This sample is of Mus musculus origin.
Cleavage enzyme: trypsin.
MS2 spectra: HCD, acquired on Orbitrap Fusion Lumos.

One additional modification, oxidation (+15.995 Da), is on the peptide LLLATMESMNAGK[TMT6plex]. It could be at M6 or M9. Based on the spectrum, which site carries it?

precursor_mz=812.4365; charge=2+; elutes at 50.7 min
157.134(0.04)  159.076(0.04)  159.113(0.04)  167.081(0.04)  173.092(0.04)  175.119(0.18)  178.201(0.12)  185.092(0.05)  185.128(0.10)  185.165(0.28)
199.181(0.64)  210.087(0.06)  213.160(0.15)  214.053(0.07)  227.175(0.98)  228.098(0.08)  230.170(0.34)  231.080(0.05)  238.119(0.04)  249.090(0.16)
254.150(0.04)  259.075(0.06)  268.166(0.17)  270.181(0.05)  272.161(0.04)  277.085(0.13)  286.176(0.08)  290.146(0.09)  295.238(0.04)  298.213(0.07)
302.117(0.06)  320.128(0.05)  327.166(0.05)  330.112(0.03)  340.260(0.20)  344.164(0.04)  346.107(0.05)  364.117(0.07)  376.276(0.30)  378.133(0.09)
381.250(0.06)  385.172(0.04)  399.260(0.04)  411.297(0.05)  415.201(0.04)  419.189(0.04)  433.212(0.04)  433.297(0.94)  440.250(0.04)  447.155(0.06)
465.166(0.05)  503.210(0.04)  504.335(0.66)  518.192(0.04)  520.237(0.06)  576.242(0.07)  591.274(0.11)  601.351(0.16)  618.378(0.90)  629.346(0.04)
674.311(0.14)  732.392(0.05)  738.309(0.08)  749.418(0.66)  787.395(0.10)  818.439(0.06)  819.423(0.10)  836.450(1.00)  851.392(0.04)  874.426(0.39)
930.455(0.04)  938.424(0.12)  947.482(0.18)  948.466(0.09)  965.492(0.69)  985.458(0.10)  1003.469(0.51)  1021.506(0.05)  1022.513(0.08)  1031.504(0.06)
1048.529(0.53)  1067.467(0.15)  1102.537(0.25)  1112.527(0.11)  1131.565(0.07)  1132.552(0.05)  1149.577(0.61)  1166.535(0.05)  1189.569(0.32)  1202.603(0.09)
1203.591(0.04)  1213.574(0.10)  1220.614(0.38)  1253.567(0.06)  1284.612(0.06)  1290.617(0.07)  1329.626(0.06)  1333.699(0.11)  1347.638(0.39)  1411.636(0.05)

ion(s): y5 at 749.418, y6 at 836.450 and y7 at 965.492 | fits: M6 | does not fit: M9. M6 bears the modification, and the peptide is LLLATM[Oxidation]ESMNAGK[TMT6plex].

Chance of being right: 0.99
Assigned peaks:
836.45  y6
227.18  b2
433.30  y2
618.38  y4
965.49  y7
749.42  y5
504.34  y3
199.18  a2
1149.58  y9-CH4SO
1048.53  y8-CH4SO
1220.61  y10-CH4SO
230.17  intact tag
376.28  y1
1102.54  b10-H2O
340.26  b3
947.48  y7-H2O
268.17  int. LAT-H2O
601.35  y4-NH3
249.09  int. TM[Oxidation]
277.09  int. M[Oxidation]E
1333.70  y11-CH4SO
1112.53  y8
819.42  y6-NH3
1213.57  y9
185.13  int. LA
948.47  y7-NH3
378.13  int. TM[Oxidation]E
286.18  int. LAT
298.21  int. LLA
364.12  int. M[Oxidation]ES
1284.61  y10
302.12  int. ATM[Oxidation]-H2O
259.08  int. M[Oxidation]E-H2O
818.44  y6-H2O
231.08  int. TM[Oxidation]-H2O
732.39  y5-NH3
320.13  int. ATM[Oxidation]
346.11  int. M[Oxidation]ES-H2O
465.17  int. TM[Oxidation]ES
411.30  b4
399.26  int. LLAT
157.13  int. LA-CO
433.21  int. LATM[Oxidation]
173.09  int. AT